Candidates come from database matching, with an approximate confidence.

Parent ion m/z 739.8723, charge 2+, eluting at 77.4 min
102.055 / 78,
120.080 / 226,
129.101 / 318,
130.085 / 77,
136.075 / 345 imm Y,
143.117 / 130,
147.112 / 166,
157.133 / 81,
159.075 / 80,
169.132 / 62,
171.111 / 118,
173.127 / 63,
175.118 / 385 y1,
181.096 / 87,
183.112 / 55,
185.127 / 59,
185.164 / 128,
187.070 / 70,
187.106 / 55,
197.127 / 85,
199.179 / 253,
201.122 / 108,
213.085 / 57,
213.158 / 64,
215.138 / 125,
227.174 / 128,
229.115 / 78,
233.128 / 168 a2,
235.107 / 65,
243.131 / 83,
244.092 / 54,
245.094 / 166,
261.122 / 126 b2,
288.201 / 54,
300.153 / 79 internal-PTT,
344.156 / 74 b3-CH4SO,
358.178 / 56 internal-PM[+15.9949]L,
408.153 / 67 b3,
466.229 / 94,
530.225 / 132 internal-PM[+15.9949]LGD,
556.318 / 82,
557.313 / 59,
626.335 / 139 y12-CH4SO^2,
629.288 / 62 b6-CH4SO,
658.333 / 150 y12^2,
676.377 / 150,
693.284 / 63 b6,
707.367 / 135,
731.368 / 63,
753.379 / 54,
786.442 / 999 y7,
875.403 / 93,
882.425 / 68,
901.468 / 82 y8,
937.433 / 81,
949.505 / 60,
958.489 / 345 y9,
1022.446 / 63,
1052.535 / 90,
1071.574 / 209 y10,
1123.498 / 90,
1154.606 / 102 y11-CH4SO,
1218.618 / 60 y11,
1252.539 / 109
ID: YPM[+15.9949]LGDPTTQLAR (very strong)
Molecular formula: C64H103N17O21S
Theoretical neutral mass: 1477.7235 Da
Mass error: +4.4 ppm
Matched intensity: 45%
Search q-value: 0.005
Observed mass: 1477.730 Da

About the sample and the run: The digestion used trypsin. Instrument: Q Exactive Plus (fragmentation by HCD).